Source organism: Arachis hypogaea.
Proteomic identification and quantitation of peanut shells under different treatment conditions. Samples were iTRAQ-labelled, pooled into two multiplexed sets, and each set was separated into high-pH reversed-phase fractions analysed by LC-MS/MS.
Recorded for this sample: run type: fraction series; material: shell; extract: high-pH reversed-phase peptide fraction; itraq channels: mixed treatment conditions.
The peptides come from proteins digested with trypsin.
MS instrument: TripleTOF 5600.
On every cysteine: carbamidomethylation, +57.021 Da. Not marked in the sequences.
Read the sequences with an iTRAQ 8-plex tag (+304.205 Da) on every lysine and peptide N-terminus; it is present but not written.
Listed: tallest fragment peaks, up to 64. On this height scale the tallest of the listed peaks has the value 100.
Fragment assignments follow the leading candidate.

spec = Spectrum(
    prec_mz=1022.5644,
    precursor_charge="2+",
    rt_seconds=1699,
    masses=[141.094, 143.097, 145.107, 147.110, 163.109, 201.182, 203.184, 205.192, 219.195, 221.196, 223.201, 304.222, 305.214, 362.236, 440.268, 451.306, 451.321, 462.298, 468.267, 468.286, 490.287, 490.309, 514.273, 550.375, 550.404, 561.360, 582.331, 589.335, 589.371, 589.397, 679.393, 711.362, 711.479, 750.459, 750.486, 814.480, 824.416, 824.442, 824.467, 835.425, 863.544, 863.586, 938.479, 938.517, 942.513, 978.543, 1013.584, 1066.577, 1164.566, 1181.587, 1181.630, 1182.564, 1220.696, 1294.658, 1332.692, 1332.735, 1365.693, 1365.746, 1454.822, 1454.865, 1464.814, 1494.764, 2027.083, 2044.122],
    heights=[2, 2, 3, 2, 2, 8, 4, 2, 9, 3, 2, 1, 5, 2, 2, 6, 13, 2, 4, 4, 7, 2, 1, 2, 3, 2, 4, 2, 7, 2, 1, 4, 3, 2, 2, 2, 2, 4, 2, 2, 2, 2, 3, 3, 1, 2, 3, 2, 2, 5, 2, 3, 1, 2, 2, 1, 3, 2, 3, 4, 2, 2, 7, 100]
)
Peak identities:
  305.214 whole tag
  451.321 y1
  468.267 b1
  711.362 b3
  750.459 y4
  824.442 b4
  863.544 y5
  938.479 b5
  1164.566 b7-NH3
  1181.587 b7
  1220.696 y8
  1294.658 b8
  1365.693 b9
  1494.764 b10
  2044.122 precursor
Rank 1: YNELNQDLAEVK - very high, 99%
Molecular formula: C76[13C]14H146N22[15N]2O29 | Monoisotopic mass: 2043.1098 Da | Precursor error: +2.2 ppm | Intensity explained: 52% | Precursor neutral mass: 2043.114 Da | Order taken from the database: N2-E3, Q6-D7